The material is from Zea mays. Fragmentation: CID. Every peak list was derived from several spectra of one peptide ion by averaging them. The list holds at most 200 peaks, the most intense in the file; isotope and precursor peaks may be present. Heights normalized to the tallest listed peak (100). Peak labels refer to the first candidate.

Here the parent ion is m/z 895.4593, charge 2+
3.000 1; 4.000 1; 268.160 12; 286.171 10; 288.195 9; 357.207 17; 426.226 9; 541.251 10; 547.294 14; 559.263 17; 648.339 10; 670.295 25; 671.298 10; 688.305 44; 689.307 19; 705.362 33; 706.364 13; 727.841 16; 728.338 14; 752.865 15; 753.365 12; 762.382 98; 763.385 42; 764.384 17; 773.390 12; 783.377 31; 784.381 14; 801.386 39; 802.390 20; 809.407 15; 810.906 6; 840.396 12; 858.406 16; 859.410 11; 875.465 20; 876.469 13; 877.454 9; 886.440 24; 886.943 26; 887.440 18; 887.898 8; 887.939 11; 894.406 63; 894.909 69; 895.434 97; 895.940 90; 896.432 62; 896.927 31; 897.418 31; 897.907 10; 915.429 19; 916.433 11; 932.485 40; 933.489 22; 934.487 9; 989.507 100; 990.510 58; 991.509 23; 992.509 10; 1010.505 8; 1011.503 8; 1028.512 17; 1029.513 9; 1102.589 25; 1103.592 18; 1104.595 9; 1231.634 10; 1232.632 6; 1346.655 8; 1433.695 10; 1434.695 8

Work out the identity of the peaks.
288.20  y2+
547.29  y4+
648.34  y5+
705.36  y6+
762.38  y7+
875.47  y8+
932.49  y9+
989.51  y10+
1102.59  y11+
1231.63  y12+
1346.66  y13+
1433.70  y14+
752.87  y15++
809.41  y16++
286.17  b3+
357.21  b4+
559.26  b6+
688.31  b7+
801.39  b8+
858.41  b9+
915.43  b10+
1028.51  b11+
268.16  b3-H2O+
426.23  b5-H2O+
541.25  b6-H2O+
670.30  b7-H2O+
783.38  b8-H2O+
840.40  b9-H2O+
1010.51  b11-H2O+
773.39  a8+
887.44  a10+
886.44  prec-H2O++
671.30  b7-H2O+ iso1
689.31  b7+ iso1
706.36  y6+ iso1
753.37  y15++ iso1
763.39  y7+ iso1
764.38  y7+ iso2
784.38  b8-H2O+ iso1
802.39  b8+ iso1
859.41  b9+ iso1
876.47  y8+ iso1
886.94  prec-H2O++ iso1
916.43  b10+ iso1
933.49  y9+ iso1
934.49  y9+ iso2
990.51  y10+ iso1
991.51  y10+ iso2
992.51  y10+ iso3
1011.50  b11-H2O+ iso1
1029.51  b11+ iso1
1103.59  y11+ iso1
1104.60  y11+ iso2
1232.63  y12+ iso1
1434.70  y14+ iso1

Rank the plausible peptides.
ATIASDELGGLGGTC(cam)VLR
Match confidence: secure
Not ruled out: none found

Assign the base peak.
m/z 989.507: y10+, the last 10 residues (GGLGGTCVLR), charge 1+.

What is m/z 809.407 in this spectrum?
The peak at m/z 809.407 comes from y16++, that is, the last 16 residues (IASDELGGLGGTCVLR), charge 2+.